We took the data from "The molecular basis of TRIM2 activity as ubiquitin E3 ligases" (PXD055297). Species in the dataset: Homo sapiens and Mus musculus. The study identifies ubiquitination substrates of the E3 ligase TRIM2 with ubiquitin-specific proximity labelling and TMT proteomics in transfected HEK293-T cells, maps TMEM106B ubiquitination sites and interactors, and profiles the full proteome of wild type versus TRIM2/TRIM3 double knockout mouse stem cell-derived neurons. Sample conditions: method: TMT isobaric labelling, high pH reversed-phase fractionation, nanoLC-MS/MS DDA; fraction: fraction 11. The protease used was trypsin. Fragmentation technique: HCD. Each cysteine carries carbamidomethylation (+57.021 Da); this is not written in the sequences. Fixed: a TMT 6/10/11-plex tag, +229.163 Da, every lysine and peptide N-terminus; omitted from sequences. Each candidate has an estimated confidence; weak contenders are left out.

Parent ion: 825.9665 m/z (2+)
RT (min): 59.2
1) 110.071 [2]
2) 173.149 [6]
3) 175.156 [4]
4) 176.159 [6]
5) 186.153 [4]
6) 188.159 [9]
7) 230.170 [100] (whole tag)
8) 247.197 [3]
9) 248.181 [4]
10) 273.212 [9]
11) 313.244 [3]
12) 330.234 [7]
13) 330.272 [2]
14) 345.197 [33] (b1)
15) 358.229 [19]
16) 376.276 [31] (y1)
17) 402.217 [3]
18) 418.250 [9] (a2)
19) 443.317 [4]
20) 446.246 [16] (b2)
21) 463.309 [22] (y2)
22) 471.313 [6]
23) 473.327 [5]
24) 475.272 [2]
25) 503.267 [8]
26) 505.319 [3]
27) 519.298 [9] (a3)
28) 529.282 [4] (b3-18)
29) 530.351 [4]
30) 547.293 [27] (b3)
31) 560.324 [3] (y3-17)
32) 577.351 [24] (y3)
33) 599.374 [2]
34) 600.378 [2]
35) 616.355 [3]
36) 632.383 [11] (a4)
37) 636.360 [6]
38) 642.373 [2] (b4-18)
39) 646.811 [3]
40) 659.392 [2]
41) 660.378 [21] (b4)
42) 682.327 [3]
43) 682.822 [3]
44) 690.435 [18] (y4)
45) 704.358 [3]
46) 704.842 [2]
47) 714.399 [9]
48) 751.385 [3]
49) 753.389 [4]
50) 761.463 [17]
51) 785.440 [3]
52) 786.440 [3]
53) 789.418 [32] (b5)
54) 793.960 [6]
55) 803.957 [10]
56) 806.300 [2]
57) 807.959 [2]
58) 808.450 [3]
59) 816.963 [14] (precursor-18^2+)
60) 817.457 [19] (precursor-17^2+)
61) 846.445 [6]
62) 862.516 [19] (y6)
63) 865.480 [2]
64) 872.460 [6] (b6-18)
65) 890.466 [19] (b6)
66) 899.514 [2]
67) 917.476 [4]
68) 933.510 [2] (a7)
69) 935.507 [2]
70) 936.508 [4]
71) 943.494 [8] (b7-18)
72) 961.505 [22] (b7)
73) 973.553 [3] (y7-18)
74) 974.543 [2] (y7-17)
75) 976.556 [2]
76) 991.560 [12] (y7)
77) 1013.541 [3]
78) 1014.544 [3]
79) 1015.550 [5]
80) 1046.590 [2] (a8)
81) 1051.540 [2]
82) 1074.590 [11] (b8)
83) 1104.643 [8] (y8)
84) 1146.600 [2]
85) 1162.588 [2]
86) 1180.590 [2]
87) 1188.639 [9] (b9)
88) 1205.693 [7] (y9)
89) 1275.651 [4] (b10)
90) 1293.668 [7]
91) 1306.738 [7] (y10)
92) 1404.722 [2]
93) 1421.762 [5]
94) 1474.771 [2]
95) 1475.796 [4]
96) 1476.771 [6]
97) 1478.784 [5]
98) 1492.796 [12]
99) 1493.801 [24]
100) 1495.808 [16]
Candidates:
#1 DTTLETALNSK, 0.99
PTMs: only the fixed ones
Monoisotopic mass: 1649.9242 Da
Mass error: -3.5 ppm
Intensity explained: 62%
Bond coverage: 10 of 10
Likely co-fragmented peptide: QIQDAIDMEK (2+, m/z 824.95): b2 471.313, y2 505.319, b3 599.374, y3 636.360, b4 714.399, y4 751.385, b5 785.440, y6 935.507, b7 1013.541